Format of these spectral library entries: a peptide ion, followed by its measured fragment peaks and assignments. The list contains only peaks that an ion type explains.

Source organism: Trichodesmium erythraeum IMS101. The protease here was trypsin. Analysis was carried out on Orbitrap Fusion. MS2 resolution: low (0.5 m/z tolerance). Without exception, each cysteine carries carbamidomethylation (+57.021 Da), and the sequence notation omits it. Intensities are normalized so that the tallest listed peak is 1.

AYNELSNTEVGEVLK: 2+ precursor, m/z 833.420
136.1 : 0.323 [Imm-Y]
147.0 : 0.235 [y1]
207.1 : 0.322 [a2]
235.1 : 0.420 [b2]
243.1 : 0.247 [y2-NH3]
342.2 : 0.217 [y3-NH3]
349.1 : 0.262 [b3]
387.2 : 0.210 [y7++]
488.3 : 0.282 [y4]
545.3 : 0.742 [y5]
546.3 : 0.323 [y5 isotope]
644.3 : 0.335 [y6]
773.4 : 0.218 [y7]
797.9 : 0.307 [y14++]
988.4 : 0.227 [y9]
1075.5 : 1.000 [y10]
1076.5 : 0.596 [y10 isotope]
1171.6 : 0.286 [y11-NH3]
1188.5 : 0.600 [y11]
Estimated confidence: near certain

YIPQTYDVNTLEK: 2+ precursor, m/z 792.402
129.2 : 0.075 [y1-H2O]
147.1 : 0.078 [y1]
249.1 : 0.384 [a2]
258.1 : 0.176 [y2-H2O]
276.2 : 0.135 [y2]
277.0 : 0.153 [b2]
472.3 : 0.067 [y4-H2O]
490.2 : 0.197 [y4]
596.8 : 0.208 [y10-H2O++]
604.3 : 0.359 [y5]
645.2 : 0.151 [y11-H2O++]
654.3 : 0.210 [y11++]
703.4 : 0.370 [y6]
704.4 : 0.187 [y6 isotope]
801.3 : 0.079 [y7-NH3]
818.4 : 0.478 [y7]
819.5 : 0.137 [y7 isotope]
981.5 : 0.375 [y8]
982.4 : 0.280 [y8 isotope]
1064.5 : 0.089 [y9-H2O]
1082.5 : 1.000 [y9]
1083.5 : 0.648 [y9 isotope]
1193.6 : 0.125 [y10-NH3]
1194.5 : 0.099 [y10-NH3 isotope]
1210.6 : 0.139 [y10]
1211.4 : 0.093 [y10 isotope]
1307.5 : 0.206 [y11]
1308.6 : 0.136 [b11]
Estimated confidence: near certain